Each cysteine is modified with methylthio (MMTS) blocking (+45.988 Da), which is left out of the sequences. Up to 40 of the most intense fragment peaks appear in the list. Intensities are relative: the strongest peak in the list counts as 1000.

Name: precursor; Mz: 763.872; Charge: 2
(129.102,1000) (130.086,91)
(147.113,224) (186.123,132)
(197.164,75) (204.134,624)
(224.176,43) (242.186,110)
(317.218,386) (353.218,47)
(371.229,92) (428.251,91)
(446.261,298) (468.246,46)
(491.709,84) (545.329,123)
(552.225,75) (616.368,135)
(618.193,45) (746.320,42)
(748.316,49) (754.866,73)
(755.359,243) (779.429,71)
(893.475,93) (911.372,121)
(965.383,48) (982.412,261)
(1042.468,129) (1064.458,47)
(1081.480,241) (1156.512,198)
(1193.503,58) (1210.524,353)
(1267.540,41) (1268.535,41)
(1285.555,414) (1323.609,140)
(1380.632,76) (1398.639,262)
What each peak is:
147.11,y1 +K
204.13,y2 +G
317.22,y3 +L
446.26,y4 +E
545.33,y5 +V
616.37,y6 +A
779.43,y7 +Y
893.48,y8 +N
1042.47,y9 +C
1156.51,y10 +N
1285.56,y11 +E
1398.64,y12 +L
242.19,b2 +KL
371.23,b3 +E
748.32,b6 +NCN
911.37,b7 +Y
982.41,b8 +A
491.71,b8++
1081.48,b9 +V
1210.52,b10 +E
1323.61,b11 +L
1380.63,b12 +G
129.10,y1-H2O
130.09,y1-NH3
186.12,y2-H2O
428.25,y4-H2O
1267.54,y11-H2O
1268.54,y11-NH3
224.18,b2-H2O
353.22,b3-H2O
468.25,b4-NH3
965.38,b8-NH3
1064.46,b9-NH3
1193.50,b10-NH3
754.87,parent-H2O++
755.36,parent-NH3++
Candidate sequences:
* KLENCNYAVELGK, low
* KIENCNYAVELGK, low
Mass alone cannot separate the I and L versions.
Precursor neutral mass: 1525.729 Da

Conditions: Sample origin: Rattus norvegicus. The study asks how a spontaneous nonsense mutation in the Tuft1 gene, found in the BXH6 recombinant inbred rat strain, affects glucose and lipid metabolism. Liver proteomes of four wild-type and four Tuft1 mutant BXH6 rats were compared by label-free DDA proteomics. The sample: strain: BXH6 recombinant inbred; material: liver; genotype: Tuft1 nonsense mutant. The proteins had been digested by trypsin. MS/MS on Orbitrap Exploris 480, fragmentation by HCD.